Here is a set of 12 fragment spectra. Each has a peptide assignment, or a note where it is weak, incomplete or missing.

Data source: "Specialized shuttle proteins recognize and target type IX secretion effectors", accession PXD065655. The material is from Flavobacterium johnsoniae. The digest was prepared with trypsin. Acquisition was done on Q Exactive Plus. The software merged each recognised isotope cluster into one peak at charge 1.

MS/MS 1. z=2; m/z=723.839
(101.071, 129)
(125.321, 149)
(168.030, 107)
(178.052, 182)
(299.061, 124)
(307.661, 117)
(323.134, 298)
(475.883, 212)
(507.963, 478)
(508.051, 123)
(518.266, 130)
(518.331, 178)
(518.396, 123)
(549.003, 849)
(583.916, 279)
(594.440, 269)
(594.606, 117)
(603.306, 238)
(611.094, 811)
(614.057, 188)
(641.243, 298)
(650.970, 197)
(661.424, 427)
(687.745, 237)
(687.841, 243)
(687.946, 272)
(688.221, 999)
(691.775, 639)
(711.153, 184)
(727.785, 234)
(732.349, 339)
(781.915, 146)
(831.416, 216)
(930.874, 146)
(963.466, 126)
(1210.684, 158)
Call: ETQEQVENEGKK(fo)
Match confidence: unlikely, 20%
Next best: ETQEQVENEGK(fo)K (unlikely, 20%)
Localization is not certain.
Fragment matches for the leading candidate:
mz,ion
101.07,imm(Q)
603.31,y5
732.35,y6
831.42,y7

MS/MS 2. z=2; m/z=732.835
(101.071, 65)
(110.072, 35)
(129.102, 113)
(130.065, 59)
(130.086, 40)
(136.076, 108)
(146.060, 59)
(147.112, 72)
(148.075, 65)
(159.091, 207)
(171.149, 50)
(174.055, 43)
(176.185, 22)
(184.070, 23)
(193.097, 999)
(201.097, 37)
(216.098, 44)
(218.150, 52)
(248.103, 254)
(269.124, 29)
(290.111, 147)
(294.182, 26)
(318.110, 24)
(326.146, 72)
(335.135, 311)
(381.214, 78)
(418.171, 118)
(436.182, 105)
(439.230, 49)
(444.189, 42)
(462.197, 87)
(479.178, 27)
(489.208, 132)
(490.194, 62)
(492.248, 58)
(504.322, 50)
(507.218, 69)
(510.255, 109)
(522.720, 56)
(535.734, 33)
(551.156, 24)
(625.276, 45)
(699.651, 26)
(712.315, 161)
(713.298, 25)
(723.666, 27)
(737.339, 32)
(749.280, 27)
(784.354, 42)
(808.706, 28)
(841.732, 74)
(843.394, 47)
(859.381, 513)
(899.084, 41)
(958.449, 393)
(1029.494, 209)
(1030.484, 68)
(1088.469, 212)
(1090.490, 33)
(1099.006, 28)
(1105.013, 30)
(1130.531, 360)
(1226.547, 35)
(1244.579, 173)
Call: (cam)-YNTAVFSDEYAK
Match confidence: likely, 70%
Fragment matches:
mz,ion
129.10,y1-H2O
130.09,y1-NH3
136.08,imm(Y)
147.11,y1
193.10,a1
216.10,int(NT)
218.15,y2
318.11,b2-NH3
335.14,b2
381.21,y3
418.17,b3-H2O
436.18,b3
479.18,int(FSDE)
489.21,b4-H2O
490.19,b4-NH3
492.25,y4-H2O
507.22,b4
510.26,y4
625.28,y5
712.32,y6
859.38,y7
958.45,y8
1029.49,y9
1130.53,y10
1244.58,y11

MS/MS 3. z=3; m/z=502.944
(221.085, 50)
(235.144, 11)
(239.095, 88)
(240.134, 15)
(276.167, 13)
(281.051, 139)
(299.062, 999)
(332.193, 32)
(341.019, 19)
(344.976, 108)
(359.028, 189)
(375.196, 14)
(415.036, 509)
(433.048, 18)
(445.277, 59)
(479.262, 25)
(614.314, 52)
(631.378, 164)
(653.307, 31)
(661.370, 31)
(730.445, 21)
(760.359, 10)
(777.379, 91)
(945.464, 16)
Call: (cam)-VKAEEYVSVLGQK
Match confidence: unlikely, 10%
Next best: VKAEE(cam)YVSVLGQK (unlikely, 10%); VKAE(cam)EYVSVLGQK (unlikely, 10%)
Localization is not certain.
Fragment matches for the leading candidate:
mz,ion
332.19,y3
445.28,y4
614.31,b5
631.38,y6
730.45,y7
760.36,b6-NH3
777.38,b6
945.46,b8-H2O

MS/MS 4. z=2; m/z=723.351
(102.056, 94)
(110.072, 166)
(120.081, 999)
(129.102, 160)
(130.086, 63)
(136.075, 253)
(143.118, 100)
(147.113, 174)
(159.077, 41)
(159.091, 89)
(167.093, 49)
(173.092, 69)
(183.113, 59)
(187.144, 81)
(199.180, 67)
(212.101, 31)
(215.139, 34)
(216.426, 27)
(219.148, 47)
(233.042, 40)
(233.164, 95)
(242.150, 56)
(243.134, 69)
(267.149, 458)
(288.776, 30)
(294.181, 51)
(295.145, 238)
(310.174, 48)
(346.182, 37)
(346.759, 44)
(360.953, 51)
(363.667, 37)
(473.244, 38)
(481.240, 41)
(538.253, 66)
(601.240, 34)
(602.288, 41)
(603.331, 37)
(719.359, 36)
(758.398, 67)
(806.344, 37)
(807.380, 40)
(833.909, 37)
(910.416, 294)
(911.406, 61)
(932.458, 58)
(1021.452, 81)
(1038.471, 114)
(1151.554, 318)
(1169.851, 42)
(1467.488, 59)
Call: FFLQSD(cam)IDEFK
Match confidence: likely, 65%
Fragment matches:
mz,ion
102.06,imm(E)
120.08,imm(F)
129.10,y1-H2O
130.09,y1-NH3
147.11,y1
242.15,int(LQ)
267.15,a2
294.18,y2
295.15,b2
538.25,y4
910.42,y7
1021.45,y8-NH3
1038.47,y8
1151.55,y9

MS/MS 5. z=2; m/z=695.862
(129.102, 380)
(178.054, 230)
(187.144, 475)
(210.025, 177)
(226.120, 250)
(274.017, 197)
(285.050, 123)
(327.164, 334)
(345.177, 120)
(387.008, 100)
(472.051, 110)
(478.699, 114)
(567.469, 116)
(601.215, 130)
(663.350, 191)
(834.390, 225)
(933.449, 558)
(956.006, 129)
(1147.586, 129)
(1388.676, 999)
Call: GSVTIVNTE(cam)TANK
Match confidence: unlikely, 35%
Fragment matches:
mz,ion
129.10,y1-H2O
226.12,b3-H2O
327.16,b4-H2O
345.18,b4
834.39,y7
933.45,y8
1147.59,y10

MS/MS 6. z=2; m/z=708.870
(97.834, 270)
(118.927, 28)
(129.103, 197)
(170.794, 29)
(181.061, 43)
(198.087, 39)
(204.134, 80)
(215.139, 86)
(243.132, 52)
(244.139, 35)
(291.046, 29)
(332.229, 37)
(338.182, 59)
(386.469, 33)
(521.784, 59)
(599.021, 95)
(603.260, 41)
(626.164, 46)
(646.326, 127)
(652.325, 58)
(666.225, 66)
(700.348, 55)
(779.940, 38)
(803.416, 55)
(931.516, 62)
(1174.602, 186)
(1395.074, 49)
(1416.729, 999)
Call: LEDQKDENIK(cam)K
Match confidence: possible, 45%
Next best: LEDQKD(cam)ENIKK (unlikely, 10%); LEDQKDE(cam)NIKK (unlikely, 10%); LEDQKDENIKK(cam) (unlikely, 5%)
Localization is not certain.
Fragment matches for the leading candidate:
mz,ion
129.10,y1-H2O
215.14,a2
243.13,b2
332.23,y2
652.33,y10++
700.35,parent-NH3++
803.42,y6
931.52,y7
1174.60,y9
1416.73,parent

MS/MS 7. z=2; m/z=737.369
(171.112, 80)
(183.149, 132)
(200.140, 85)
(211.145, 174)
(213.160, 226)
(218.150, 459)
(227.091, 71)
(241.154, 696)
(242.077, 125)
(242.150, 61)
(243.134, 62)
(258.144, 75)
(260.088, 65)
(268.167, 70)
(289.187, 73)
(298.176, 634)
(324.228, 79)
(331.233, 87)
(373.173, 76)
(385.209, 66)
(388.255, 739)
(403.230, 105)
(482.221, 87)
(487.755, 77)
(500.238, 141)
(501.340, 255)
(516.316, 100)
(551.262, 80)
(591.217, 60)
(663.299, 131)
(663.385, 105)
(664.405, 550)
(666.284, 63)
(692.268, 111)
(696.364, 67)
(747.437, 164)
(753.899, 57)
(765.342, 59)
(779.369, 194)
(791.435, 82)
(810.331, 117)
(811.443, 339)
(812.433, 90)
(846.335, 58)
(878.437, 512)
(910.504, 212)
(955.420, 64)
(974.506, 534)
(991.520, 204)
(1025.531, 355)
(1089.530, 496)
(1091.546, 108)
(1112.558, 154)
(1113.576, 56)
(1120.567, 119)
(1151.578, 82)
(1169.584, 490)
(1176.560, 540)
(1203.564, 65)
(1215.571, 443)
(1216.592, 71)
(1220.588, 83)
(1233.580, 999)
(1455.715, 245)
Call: (fo)-VIGSDYM(ox)YLGLAK
Match confidence: probable, 85%
PTMs: formylation on the N-terminus and oxidation on M7 | Formula: C67H104N14O21S | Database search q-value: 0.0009
Fragment matches:
mz,ion
171.11,int(IG)
200.14,y2-H2O
213.16,a2
218.15,y2
241.15,b2
242.08,int(GSD-H2O)
242.15,int(GLA)
258.14,int(IGS)
260.09,int(GSD)
298.18,b3
331.23,y3
373.17,int(IGSD)
385.21,b4
388.26,y4
482.22,b5-H2O
487.76,y8++
500.24,b5
501.34,y5
663.30,b6
664.41,y6
747.44,y7-CH4SO
810.33,b7
811.44,y7
910.50,y8-CH4SO
974.51,y8
1025.53,y9-CH4SO
1089.53,y9
1112.56,y10-CH4SO
1169.58,y11-CH4SO
1176.56,y10
1215.57,y11-H2O
1233.58,y11

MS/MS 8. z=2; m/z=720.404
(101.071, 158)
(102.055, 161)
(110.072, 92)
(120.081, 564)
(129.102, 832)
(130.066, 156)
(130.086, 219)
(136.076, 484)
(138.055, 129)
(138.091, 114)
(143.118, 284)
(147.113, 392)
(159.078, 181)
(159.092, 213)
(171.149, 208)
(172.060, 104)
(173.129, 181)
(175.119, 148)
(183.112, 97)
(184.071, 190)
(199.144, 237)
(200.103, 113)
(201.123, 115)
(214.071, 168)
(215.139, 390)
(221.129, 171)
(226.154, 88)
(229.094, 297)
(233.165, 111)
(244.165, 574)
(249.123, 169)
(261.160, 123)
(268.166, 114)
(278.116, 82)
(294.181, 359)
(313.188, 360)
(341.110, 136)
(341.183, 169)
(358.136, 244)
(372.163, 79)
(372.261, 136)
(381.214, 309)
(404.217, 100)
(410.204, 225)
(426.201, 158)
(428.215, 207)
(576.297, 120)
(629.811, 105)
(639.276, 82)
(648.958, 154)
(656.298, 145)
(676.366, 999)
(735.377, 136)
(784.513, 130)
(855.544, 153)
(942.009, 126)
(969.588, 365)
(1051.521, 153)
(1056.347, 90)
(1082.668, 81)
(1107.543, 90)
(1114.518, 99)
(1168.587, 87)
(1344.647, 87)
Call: (cam)-GNELNAWILKPK
Match confidence: possible, 40%
Next best: GNE(cam)LNAWILKPK (unlikely, 10%)
Localization is not certain.
Fragment matches for the leading candidate:
mz,ion
102.06,imm(E)
129.10,y1-H2O
130.09,y1-NH3
147.11,y1
159.09,imm(W)
226.15,y2-H2O
229.09,b2
244.17,y2
341.11,b3-NH3
358.14,b3
372.26,y3
428.22,int(ELNA)
639.28,b6-NH3
656.30,b6
784.51,y6
855.54,y7
969.59,y8
1051.52,b9-NH3
1082.67,y9

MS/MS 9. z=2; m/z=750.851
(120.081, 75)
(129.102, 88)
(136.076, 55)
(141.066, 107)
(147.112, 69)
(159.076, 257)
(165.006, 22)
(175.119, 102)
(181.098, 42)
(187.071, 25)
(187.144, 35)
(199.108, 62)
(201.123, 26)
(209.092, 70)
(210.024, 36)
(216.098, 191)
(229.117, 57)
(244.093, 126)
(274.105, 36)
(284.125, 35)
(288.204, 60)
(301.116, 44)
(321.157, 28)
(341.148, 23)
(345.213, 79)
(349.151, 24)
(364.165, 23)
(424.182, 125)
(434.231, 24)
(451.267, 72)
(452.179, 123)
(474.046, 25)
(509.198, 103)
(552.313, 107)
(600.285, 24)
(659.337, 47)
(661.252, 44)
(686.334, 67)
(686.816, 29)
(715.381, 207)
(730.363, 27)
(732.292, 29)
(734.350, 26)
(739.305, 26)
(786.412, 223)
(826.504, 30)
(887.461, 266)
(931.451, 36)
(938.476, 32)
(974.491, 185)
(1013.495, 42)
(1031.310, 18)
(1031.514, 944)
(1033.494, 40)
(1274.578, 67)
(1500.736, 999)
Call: EPGE(cam)GSTAYTYIR
Match confidence: likely, 65%
Fragment matches:
mz,ion
136.08,imm(Y)
175.12,y1
199.11,a2
209.09,b2-H2O
216.10,int(GE(cam)-CO)
244.09,int(GE(cam))
284.13,b3
288.20,y2
301.12,int(GE(cam)G)
341.15,int(PGE(cam))
451.27,y3
452.18,b4-H2O
509.20,b5-H2O
552.31,y4
600.29,y10-H2O++
686.33,y12++
715.38,y5
786.41,y6
887.46,y7
974.49,y8
1013.50,y9-H2O
1031.51,y9
1274.58,y11

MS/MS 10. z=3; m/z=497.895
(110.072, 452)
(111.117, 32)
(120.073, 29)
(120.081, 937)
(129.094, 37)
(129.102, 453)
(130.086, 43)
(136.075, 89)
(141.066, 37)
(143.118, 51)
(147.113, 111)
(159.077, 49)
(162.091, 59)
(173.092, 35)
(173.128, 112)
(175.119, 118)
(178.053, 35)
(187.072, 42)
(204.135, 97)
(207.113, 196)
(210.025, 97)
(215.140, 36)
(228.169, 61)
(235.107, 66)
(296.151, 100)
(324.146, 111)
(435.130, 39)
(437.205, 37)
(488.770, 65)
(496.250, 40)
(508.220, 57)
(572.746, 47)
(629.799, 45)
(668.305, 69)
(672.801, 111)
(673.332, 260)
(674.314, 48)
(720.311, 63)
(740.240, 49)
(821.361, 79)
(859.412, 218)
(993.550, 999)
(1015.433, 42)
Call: FSIEGHTDNTGS(fo)AK
Match confidence: possible, 45%
Next best: FSIEGHTDNT(fo)GSAK (unlikely, 25%)
Localization is not certain.
Fragment matches for the leading candidate:
mz,ion
110.07,imm(H)
120.08,imm(F)
129.10,y1-H2O
130.09,y1-NH3
147.11,y1
207.11,a2
235.11,b2
508.22,y10++
572.75,y11++
672.80,y13++
720.31,y7
821.36,y8
1015.43,y10

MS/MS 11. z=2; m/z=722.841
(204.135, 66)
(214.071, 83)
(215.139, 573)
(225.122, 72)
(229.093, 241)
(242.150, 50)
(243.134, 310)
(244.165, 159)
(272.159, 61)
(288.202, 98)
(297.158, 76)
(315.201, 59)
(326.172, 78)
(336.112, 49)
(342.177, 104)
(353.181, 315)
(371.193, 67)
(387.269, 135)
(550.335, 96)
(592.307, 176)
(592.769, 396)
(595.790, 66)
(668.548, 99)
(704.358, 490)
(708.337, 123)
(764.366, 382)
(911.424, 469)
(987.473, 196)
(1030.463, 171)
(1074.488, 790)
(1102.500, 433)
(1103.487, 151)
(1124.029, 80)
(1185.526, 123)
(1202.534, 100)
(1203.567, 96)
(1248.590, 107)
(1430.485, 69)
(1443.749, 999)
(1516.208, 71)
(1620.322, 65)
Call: EIQYFD(cam)YNAPK
Match confidence: likely, 75%
Fragment matches:
mz,ion
215.14,a2
225.12,b2-H2O
242.15,int(IQ)
243.13,b2
244.17,y2
315.20,y3
353.18,b3-H2O
371.19,b3
592.31,y5
592.77,y9-H2O++
911.42,y7
1074.49,y8
1185.53,y9-NH3
1202.53,y9

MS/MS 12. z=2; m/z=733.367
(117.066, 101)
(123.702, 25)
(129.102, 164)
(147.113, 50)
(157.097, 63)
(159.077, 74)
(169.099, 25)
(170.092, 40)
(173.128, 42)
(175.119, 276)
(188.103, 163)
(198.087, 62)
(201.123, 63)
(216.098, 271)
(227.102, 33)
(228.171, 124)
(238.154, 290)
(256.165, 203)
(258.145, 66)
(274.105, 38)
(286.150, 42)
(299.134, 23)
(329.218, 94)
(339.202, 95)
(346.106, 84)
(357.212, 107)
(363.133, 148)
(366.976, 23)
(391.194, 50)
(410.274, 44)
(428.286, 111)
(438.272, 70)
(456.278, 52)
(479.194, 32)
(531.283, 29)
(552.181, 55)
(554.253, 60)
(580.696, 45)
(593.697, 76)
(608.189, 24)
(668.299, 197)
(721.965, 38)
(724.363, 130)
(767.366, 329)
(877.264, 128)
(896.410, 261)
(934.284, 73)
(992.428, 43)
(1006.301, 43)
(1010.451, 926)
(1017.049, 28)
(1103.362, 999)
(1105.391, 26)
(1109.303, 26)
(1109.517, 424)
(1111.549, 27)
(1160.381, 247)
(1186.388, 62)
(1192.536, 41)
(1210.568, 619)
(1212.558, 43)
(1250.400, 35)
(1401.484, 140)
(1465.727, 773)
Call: (fo)-KVTVNEVNYTDR
Match confidence: possible, 45%
Next best: K(fo)VTVNEVNYTDR (possible, 40%)
Localization is not certain.
Fragment matches for the leading candidate:
mz,ion
129.10,a1
157.10,b1
173.13,int(VT-CO)
175.12,y1
201.12,int(VT)
228.17,a2
238.15,b2-H2O
256.17,b2
329.22,a3
339.20,b3-H2O
357.21,b3
391.19,y3
428.29,a4
438.27,b4-H2O
456.28,b4
554.25,y4
668.30,y5
724.36,parent-H2O++
767.37,y6
896.41,y7
1010.45,y8
1109.52,y9
1210.57,y10
1465.73,parent